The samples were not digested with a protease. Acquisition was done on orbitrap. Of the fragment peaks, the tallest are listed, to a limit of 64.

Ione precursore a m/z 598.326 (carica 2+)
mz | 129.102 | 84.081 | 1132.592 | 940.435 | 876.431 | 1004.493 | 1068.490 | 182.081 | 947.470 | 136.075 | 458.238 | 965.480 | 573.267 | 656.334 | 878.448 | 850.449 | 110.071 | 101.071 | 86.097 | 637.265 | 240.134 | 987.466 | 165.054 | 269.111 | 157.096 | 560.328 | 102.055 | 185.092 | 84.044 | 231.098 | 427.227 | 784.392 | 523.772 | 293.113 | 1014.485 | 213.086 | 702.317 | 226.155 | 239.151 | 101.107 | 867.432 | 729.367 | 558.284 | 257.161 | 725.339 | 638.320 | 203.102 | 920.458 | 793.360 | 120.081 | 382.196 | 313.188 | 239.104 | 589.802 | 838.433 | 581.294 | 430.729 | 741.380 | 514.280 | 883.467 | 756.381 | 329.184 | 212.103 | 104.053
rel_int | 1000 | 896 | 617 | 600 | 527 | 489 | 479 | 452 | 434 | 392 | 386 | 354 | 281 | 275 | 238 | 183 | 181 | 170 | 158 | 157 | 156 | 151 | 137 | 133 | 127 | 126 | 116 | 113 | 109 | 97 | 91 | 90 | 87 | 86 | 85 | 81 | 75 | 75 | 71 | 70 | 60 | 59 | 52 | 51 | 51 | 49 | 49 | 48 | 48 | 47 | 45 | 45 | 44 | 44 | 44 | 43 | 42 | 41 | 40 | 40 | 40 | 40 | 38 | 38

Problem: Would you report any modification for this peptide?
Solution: Negative.

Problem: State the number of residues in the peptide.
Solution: 12 residues.

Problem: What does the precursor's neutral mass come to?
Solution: The value is 1194.637 Da, the product of (m/z − 1.00728) and 2.

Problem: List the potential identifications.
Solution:
- SPKNIGGSHSVL (0.99)

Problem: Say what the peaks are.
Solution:
- immonium K-17, 84.08
- immonium L/I, 86.10
- immonium K, 101.11
- immonium H, 110.07
- a2, 157.10
- b2, 185.09
- b3, 313.19
- b4, 427.23
- b9-18(2+), 430.73
- b11-18(2+), 523.77
- y6-18, 581.29
- parent-17(2+), 589.80
- y7-18, 638.32
- y7, 656.33
- b8, 741.38
- a9, 850.45
- b9, 878.45
- y9, 883.47
- b10-18, 947.47
- b10, 965.48
Another precursor seems to contribute: KQFRPPM[+15.9949]GGY [z=2] - y1 182.08, y2 239.10, b2 257.16, b4 560.33, y6 637.27, y8 940.44, y9 1068.49